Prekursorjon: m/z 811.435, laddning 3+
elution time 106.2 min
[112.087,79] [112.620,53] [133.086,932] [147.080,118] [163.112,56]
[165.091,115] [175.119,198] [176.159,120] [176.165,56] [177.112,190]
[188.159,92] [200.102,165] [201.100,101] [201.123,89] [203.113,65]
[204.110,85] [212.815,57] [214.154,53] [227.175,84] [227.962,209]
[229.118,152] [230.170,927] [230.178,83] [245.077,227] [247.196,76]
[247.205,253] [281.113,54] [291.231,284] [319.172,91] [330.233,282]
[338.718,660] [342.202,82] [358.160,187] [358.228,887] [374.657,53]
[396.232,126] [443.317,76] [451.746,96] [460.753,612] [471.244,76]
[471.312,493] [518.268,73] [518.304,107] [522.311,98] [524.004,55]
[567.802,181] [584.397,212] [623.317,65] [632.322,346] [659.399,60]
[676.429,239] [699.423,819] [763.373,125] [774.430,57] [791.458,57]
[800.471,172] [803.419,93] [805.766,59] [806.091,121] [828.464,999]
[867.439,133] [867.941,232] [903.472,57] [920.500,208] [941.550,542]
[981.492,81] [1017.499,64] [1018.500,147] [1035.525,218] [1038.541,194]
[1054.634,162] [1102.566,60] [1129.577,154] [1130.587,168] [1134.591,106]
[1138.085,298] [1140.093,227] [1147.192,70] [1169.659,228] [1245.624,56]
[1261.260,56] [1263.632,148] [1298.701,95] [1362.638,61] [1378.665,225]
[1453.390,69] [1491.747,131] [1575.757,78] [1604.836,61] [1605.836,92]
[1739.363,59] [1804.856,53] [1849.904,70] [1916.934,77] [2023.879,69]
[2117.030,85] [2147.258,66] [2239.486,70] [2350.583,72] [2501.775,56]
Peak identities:
112.087 → R-NH3 immonium
175.119 → y1
201.123 → int. LD-CO
227.175 → int. IL
229.118 → int. LD
230.170 → cleaved tag
245.077 → int. DE
319.172 → y3
330.233 → a1
338.718 → y4^2
342.202 → int. ILD
358.160 → int. LDE
358.228 → b1
396.232 → y5^2
443.317 → a2
451.746 → y6-H2O^2
460.753 → y6^2
471.244 → int. ILDE
471.312 → b2
518.268 → y7^2
567.802 → y8^2
584.397 → b3
623.317 → y9-H2O^2
632.322 → y9^2
659.399 → y4-NH3
676.429 → y4
699.423 → b4
774.430 → y5-NH3
791.458 → y5
800.471 → a5
805.766 → parent-NH3^3
828.464 → b5
867.439 → y13^2
867.941 → y13^2+i
903.472 → y6-NH3
920.500 → y6
941.550 → b6
981.492 → y15^2
1018.500 → y7-NH3
1035.525 → y7
1054.634 → b7
1134.591 → y8
1169.659 → b8
1245.624 → y9-H2O
1263.632 → y9
1298.701 → b9
1378.665 → y10
1491.747 → y11
1604.836 → y12
1605.836 → y12+i
Candidate: (tmt)-QILDELIDEVDEDK(tmt)SGR (confident)
Chemical formula: C98[13C]8H176N24[15N]2O38
Theoretical neutral mass: 2431.2848 Da
Share of listed intensity explained: 66%
Source protein: Troponin C, isoform 2 (TpnC47D, P47948)
Protein positions: 50-66
Protein's organism: Drosophila melanogaster
Observed mass: 2431.283 Da

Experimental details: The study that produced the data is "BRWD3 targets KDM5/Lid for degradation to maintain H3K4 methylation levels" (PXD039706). Sample origin: Drosophila melanogaster. Digested with trypsin. Fragmentation was carried out by HCD, with Orbitrap Fusion as the instrument.